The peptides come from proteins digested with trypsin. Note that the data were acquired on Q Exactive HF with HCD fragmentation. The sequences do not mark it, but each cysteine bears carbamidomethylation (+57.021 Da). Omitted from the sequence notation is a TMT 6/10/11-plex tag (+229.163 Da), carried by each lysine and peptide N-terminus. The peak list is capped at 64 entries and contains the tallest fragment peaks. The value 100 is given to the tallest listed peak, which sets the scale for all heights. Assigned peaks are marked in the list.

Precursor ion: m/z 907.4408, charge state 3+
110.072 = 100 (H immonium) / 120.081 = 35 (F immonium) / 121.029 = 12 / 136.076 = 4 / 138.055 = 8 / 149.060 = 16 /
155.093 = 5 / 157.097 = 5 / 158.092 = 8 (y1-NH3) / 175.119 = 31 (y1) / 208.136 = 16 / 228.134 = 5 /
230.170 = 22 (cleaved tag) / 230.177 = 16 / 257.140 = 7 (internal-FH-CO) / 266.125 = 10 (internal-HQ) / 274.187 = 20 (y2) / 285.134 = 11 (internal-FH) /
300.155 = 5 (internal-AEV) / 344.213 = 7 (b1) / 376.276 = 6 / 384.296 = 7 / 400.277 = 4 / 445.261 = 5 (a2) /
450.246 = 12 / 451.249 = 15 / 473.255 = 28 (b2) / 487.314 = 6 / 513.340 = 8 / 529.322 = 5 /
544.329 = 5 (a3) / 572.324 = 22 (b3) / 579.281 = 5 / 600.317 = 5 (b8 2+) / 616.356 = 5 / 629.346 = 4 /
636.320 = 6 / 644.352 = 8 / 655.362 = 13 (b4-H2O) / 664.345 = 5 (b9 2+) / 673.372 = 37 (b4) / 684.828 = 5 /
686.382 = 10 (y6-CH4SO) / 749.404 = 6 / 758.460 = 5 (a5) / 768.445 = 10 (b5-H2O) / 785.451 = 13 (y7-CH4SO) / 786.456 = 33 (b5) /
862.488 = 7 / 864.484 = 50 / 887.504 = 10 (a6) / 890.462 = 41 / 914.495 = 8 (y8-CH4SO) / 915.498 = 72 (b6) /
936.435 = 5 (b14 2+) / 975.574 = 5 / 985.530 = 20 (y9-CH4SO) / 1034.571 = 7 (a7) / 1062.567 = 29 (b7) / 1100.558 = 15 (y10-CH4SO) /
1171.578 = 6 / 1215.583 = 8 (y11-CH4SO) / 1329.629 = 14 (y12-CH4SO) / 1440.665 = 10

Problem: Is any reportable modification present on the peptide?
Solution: Yes, list oxidation on M18.

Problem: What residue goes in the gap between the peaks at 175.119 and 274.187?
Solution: The gap equals 99.068 and corresponds to valine (V), which has a residue mass of 99.068.

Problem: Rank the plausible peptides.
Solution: {"NEVTLEFHQNDDAEVSLM(+15.99)EVR": 0.99}